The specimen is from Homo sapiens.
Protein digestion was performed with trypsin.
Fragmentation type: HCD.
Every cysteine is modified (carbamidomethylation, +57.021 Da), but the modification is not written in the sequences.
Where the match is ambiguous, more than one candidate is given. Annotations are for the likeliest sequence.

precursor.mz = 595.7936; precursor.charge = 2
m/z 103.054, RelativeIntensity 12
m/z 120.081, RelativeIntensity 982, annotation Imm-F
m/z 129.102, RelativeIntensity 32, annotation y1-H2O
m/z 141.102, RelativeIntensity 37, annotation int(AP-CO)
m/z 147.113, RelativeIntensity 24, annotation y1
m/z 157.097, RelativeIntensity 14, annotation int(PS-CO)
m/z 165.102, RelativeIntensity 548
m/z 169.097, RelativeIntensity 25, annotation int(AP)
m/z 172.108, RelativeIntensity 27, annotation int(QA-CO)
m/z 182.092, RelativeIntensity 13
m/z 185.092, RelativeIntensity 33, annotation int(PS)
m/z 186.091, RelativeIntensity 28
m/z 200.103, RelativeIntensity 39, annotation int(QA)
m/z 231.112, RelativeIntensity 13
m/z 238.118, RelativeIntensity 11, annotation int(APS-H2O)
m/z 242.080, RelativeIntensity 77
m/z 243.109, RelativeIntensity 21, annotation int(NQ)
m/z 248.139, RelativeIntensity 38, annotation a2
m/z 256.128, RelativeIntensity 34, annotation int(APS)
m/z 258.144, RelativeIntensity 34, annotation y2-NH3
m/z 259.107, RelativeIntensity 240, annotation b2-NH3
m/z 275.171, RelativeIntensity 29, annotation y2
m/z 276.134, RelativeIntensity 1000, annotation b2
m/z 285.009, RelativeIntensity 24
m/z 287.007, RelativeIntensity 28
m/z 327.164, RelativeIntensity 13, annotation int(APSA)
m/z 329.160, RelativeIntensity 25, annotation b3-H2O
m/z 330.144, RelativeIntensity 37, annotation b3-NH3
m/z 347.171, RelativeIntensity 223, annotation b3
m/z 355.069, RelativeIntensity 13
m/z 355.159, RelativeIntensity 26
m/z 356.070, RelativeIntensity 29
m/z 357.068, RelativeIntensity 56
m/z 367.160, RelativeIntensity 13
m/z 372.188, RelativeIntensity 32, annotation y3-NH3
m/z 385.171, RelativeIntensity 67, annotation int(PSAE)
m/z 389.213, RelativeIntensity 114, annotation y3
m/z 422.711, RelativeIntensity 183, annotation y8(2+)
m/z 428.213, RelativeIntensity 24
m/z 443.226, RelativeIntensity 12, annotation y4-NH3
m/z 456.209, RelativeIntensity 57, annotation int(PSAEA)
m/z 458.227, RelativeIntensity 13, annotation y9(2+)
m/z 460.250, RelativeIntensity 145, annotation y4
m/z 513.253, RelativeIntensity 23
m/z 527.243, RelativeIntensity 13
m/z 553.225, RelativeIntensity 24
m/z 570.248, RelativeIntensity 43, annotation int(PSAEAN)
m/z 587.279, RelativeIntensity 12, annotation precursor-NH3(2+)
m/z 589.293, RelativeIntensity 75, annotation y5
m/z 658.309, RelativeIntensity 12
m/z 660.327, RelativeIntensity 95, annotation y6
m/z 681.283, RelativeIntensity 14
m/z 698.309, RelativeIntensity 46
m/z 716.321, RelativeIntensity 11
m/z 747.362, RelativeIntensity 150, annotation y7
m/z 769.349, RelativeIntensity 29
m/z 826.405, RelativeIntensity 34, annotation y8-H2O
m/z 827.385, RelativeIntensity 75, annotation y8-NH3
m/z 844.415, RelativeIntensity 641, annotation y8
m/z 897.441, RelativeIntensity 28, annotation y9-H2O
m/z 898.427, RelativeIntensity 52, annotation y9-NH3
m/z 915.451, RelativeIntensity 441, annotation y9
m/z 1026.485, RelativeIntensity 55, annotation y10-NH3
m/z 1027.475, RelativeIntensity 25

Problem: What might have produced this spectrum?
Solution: FQAPSAEANQK (confidence 0.99)

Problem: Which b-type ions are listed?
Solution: b2 and b3.

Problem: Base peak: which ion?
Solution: The peak at m/z 276.134 is the ion b2, which here means the first 2 residues (FQ), charge 1+.